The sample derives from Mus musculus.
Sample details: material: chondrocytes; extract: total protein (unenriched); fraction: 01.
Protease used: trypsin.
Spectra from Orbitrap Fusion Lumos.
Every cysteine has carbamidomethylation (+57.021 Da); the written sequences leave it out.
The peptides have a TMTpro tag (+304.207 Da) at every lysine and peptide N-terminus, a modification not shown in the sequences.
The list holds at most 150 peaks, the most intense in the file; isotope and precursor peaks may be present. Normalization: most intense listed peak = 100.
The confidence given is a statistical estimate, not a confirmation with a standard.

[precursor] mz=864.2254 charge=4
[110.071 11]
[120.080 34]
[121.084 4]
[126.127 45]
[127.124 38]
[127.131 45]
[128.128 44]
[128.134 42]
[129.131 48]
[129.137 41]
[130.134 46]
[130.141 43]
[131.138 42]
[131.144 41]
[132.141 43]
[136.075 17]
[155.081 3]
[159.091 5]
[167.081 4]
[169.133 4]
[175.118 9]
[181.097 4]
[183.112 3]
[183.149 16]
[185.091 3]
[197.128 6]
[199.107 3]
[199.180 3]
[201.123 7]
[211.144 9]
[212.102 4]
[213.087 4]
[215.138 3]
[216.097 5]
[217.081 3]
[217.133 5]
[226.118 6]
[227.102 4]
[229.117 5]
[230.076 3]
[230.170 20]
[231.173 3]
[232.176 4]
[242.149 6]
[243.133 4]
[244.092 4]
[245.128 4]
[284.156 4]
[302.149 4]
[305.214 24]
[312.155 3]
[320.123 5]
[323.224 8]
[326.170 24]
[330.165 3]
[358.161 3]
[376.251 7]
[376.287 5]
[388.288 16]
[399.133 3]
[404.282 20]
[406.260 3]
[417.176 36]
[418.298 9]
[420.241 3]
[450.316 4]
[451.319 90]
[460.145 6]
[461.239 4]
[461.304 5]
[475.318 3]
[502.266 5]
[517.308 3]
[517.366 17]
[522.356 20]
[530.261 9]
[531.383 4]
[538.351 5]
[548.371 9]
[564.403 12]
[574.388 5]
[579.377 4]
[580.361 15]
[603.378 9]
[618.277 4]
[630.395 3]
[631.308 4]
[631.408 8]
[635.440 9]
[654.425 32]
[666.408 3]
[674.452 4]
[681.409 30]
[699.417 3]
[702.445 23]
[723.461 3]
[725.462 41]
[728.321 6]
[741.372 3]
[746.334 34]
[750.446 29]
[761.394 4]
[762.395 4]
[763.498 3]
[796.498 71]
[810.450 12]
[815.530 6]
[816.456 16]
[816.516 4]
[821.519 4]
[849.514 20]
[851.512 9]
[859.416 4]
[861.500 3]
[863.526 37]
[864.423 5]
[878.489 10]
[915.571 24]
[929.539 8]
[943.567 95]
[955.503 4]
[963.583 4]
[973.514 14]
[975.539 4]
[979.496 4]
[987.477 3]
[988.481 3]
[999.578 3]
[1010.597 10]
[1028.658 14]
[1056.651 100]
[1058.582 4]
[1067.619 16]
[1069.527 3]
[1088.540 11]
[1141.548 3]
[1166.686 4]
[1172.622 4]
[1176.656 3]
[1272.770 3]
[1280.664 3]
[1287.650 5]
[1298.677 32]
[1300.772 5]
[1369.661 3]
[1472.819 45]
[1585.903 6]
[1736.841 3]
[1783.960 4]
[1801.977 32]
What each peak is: 110.071 imm H | 120.080 imm F | 121.084 imm F iso1 | 126.127 reporter ion | 127.124 reporter ion | 127.131 reporter ion | 128.128 reporter ion | 128.134 reporter ion | 129.131 reporter ion | 129.137 reporter ion | 130.134 reporter ion | 130.141 reporter ion | 131.138 reporter ion | 131.144 reporter ion | 132.141 reporter ion | 136.075 imm Y | 183.149 IP-CO internal | 197.128 IT-H2O internal | 201.123 DI-CO internal | 211.144 IP internal | 215.138 IT internal | 217.081 TD internal | 217.133 PF-CO internal | 229.117 DI internal | 242.149 IQ internal | 245.128 PF internal | 302.149 PFG internal | 305.214 whole tag | 312.155 DIT-H2O internal | 320.123 FGD internal | 326.170 PLD internal | 330.165 DIT internal | 376.287 a1 | 404.282 b1 | 417.176 PFGD internal | 451.319 y1 | 517.366 b2 | 530.261 PFGDI internal | 580.361 y2 | 618.277 PLDYE internal | 631.308 PFGDIT internal | 654.425 b3 | 681.409 y3 | 725.462 b4 | 796.498 b5 | 810.450 y4 | 915.571 a6 | 943.567 b6 | 955.503 y5-H2O | 973.514 y5 | 1028.658 a7 | 1056.651 b7 | 1088.540 y6 | 1272.770 a9 | 1280.664 y8-H2O | 1298.677 y8 | 1300.772 b9 | 1472.819 b11 | 1585.903 b12 | 1783.960 b14-H2O | 1801.977 b14
Matches:
1) VLHAAFIPFGDITDIQIPLDYETEK, near certain, 99%
Mods: only the fixed ones
Calculated mass: 3452.8729 Da
Precursor mass error: -0.1 ppm
Matched intensity: 71%
Bond coverage: 18 of 24
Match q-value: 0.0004
Organism: Mus musculus
Order not shown by the fragments: P8-F9, G10-D11, T13-D14, I15-I17, P18-L19